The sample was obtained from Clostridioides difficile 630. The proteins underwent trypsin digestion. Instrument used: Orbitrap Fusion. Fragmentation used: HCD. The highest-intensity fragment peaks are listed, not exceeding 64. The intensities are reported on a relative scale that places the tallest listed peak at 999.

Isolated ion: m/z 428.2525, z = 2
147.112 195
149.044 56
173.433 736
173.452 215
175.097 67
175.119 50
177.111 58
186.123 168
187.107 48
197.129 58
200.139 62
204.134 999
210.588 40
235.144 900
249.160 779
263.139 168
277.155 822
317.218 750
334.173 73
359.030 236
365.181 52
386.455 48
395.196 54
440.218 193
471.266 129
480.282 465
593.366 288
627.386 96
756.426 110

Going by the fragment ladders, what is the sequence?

Given a precursor m/z of 428.2525 and a charge of 2+, the neutral mass equals 854.490 Da.

y series read C-terminus first; origin at water plus a proton (19.018):
y1 147.112: +128.094 = K
y2 204.134: +57.022 = G
y3 317.218: +113.084 = L/I
y4 480.282: +163.064 = Y
y5 593.366: +113.084 = L/I
y6 756.426: +163.060 = Y
Delta mass, final y ion to intact peptide (MH+): 99.07 = V

The matched sequence, VYLYLGK, has a theoretical mass of 854.490 Da. The masses do not tell L from I, so that choice is not read from the ladders.

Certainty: confident
Peak assignments:
y1 147.112
y2-H2O 186.123
y2-NH3 187.107
y2 204.134
a2 235.144
int YL-CO 249.160
b2 263.139
int YL 277.155
y3 317.218
int YLG 334.173
int YLY 440.218
y4 480.282
y5 593.366
y6 756.426